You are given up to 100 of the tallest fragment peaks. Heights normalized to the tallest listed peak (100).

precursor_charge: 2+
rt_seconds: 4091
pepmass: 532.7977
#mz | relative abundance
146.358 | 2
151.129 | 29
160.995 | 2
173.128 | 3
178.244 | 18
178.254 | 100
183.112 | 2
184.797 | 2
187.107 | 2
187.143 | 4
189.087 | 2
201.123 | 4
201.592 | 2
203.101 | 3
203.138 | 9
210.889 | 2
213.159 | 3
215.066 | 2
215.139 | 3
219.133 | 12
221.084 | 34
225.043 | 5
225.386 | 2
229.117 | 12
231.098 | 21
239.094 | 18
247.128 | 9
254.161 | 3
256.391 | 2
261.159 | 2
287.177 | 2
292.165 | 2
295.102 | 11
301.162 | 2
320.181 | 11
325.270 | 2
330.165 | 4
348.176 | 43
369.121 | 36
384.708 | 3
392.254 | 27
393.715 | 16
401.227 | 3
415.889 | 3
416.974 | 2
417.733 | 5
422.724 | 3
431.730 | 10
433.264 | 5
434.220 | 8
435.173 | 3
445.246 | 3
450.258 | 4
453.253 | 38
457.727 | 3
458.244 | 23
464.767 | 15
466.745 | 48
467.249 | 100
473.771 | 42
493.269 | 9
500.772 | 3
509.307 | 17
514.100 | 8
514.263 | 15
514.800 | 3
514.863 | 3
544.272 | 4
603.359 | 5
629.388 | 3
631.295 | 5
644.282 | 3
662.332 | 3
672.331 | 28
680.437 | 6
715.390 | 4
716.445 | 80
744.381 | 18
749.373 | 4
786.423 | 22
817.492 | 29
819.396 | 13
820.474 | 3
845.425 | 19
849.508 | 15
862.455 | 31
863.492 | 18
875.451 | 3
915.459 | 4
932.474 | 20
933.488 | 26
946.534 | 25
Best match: FPRFGGSLAL
Confidence in the match: 0.95
Next best: none
Modified residues: none | Elemental formula: C51H77N13O12 | Theoretical neutral mass: 1063.5815 Da | Precursor mass error: -0.6 ppm | Residues the ladder does not order: F1-P2, F4-G6
Fragment assignments: [(203.138, "y2"), (820.474, "y8"), (401.227, "b3"), (662.332, "b6"), (749.373, "b7"), (862.455, "b8"), (431.730, "b8^2"), (933.488, "b9"), (467.249, "b9^2"), (450.258, "y9-H2O^2"), (845.425, "b8-NH3"), (422.724, "b8-H2O^2"), (458.244, "b9-H2O^2")]
Apparently also in the isolation window: SLFRVITEV, charge 2, m/z 532.31; its peaks: b2 201.123, y2 247.128, y3 348.176, b5 603.359, b6 716.445, b7 817.492, y7 863.492, b8 946.534

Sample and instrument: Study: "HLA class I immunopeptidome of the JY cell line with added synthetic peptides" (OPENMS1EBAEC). organism=Homo sapiens. The spectra come from peptides that were not subjected to protease digestion. The spectra were recorded with CID fragmentation.